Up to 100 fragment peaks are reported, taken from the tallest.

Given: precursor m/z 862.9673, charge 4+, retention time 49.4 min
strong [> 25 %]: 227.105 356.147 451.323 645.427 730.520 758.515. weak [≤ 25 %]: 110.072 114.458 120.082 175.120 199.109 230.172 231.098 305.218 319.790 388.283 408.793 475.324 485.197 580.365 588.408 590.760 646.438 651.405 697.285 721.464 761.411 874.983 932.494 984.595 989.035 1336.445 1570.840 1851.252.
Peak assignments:
- y1 +R, 175.120
- y3 +NK(tmtpro), 721.464
- y10²⁺, 761.411
- y12²⁺ +NL, 874.983
- y13²⁺ +D, 932.494
- y14²⁺ +L, 989.035
- b2 +(tmtpro)-GL, 475.324
- b3 +L, 588.408
- b4 +G, 645.427
- b5 +L, 758.515
- b7 +PE, 984.595
- a5, 730.520
- int. PE-CO, 199.109
- int. PE, 227.105
- int. ET, 231.098
- int. PEE, 356.147
- immonium H, 110.072
- immonium F, 120.082
- tag ion, 305.218
ID: (tmtpro)-GLLGLPEEETELDNLTEFNTAHNK(tmtpro)R
Conf.: fairly confident
Alternative assignments: n/a
Elemental formula: C138[13C]14H244N36[15N]4O50 | Mass error: +7.8 ppm | Explained intensity: 72% | Bonds covered: 11 of 24 | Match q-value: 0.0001 | Source protein: Nuclear inhibitor of protein phosphatase 1 (Ppp1r8, Q8R3G1) | Organism: Mus musculus | Observed mass: 3447.840 Da | Residues whose order the peaks leave open: G1-L2, P6-E7, E8-E11, N14-L15, T16-H22, N23-K24

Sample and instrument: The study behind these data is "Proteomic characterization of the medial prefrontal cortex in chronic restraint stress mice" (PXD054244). The sample was sourced from Mus musculus. Proteins were subjected to digestion with trypsin. These spectra were measured on Orbitrap Fusion Lumos.